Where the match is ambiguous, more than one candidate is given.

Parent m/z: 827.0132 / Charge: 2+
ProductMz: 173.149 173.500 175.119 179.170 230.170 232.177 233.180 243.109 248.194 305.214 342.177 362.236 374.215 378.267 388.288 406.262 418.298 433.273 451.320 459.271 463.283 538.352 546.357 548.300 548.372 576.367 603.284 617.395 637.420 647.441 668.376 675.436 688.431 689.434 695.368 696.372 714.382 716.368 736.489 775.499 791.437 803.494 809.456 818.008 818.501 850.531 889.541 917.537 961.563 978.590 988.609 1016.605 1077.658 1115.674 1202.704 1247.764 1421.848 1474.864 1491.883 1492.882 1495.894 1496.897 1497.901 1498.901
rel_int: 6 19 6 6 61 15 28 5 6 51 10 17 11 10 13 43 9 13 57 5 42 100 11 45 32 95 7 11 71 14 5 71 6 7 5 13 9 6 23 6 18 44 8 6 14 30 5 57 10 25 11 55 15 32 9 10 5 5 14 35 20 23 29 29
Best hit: (tmtpro)-TGLVQNVVSK(tmtpro)
Probability: 99%
Modified residues: a TMTpro tag on the N-terminus and a TMTpro tag on K10; Chemical formula: C61[13C]14H131N15[15N]4O21; Monoisotopic mass: 1652.0118 Da; Precursor mass error: +0.0 ppm; Bond coverage: 9 of 9; Observed mass: 1652.012 Da; Residues whose order the peaks leave open: none
Fragment matches: 243.109 internal QN; 305.214 tag ion; 342.177 internal VQN; 378.267 a1; 406.262 b1; 451.320 y1; 463.283 b2; 538.352 y2; 548.372 a3; 576.367 b3; 637.420 y3; 647.441 a4; 675.436 b4; 736.489 y4; 775.499 a5; 803.494 b5; 818.008 prec-18(2+); 818.501 prec-17(2+); 850.531 y5; 889.541 a6; 917.537 b6; 961.563 y6-17; 978.590 y6; 988.609 a7; 1016.605 b7; 1077.658 y7; 1115.674 b8; 1202.704 b9; 1247.764 y9

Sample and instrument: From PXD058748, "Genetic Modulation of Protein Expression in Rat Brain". This sample is of Rattus norvegicus origin. Recorded for this sample: material: whole brain. Peptides were produced with trypsin as the protease. Instrument = Orbitrap Fusion; fragmentation = HCD.